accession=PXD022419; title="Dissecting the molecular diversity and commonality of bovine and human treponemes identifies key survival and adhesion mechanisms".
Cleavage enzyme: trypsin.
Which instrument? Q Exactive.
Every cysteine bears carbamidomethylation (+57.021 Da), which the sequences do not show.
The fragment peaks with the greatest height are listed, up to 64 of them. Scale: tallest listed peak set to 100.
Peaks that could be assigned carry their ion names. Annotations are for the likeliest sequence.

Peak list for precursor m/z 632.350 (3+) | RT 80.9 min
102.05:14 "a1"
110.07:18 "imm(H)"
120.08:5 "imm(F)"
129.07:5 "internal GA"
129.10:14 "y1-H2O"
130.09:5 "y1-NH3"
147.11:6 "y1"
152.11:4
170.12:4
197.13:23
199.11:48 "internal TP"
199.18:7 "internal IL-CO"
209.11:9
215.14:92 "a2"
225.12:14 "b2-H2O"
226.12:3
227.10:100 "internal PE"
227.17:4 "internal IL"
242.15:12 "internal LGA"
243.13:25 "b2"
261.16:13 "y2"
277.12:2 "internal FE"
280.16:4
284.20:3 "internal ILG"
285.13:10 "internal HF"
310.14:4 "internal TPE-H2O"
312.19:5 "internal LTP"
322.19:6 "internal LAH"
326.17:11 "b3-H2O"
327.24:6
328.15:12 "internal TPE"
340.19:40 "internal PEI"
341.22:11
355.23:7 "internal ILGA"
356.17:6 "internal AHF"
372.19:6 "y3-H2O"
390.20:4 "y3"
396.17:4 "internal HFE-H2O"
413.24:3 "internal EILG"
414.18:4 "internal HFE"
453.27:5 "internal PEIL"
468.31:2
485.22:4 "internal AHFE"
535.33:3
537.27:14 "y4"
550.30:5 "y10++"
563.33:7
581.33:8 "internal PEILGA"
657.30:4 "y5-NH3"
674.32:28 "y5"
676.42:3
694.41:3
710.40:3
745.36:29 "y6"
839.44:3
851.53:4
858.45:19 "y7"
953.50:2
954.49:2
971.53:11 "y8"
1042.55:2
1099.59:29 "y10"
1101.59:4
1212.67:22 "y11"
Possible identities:
* ELTPEILGALLAHFENK: 0.99
Calculated monoisotopic mass: 1894.0200 Da | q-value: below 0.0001 | Protein: Glucose-6-phosphate isomerase (pgi, A0A0B7H033) | Protein positions: 462-478 | Observed mass: 1894.028 Da | Order taken from the database: E1-L2, T3-I6, G8-A9